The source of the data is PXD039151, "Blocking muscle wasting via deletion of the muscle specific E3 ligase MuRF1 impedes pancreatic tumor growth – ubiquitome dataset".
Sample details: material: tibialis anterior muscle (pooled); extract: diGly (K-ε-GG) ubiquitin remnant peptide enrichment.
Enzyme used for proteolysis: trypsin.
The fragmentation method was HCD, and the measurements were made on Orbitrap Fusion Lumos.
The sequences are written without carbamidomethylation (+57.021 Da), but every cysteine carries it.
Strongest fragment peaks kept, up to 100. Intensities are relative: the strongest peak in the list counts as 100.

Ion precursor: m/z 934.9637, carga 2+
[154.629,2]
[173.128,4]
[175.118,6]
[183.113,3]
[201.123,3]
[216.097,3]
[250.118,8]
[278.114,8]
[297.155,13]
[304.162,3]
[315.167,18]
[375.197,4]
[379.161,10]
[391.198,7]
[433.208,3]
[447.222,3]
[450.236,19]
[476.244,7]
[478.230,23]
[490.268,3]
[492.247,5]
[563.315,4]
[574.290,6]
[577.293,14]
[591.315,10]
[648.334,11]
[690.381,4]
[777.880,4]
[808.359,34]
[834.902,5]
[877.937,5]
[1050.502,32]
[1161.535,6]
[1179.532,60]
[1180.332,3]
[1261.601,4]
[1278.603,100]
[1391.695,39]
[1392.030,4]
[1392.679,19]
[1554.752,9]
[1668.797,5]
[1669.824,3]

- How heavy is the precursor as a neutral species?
  Taking the proton mass 1.00728 off the m/z and then multiplying by 2 gives 1867.913 Da.

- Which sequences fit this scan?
  VTNYIVEK(+114.04)CATTAER, probability 0.99

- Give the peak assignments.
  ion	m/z
y10	1278.603
y9	1179.532
y11	1391.695
y7	808.359
y8	1050.502
b4	478.230
a4	450.236
b3	315.167
y5	577.293
b3-H2O	297.155
y6	648.334
internal TNY	379.161
b5	591.315
y12	1554.752
internal NY	278.114
internal NY-CO	250.118
y4	476.244
internal NYI	391.198
y9-H2O	1161.535
y1	175.118
b5-NH3	574.290
internal TNYI	492.247
y13	1668.797
y13^2	834.902
a5	563.315
y12^2	777.880
y3	375.197
a2	173.128
b6	690.381
internal TN	216.097
b2-H2O	183.113
internal NYIV	490.268
y2	304.162
b2	201.123

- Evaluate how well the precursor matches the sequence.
  Expected m/z 934.9622; deviation +1.6 ppm.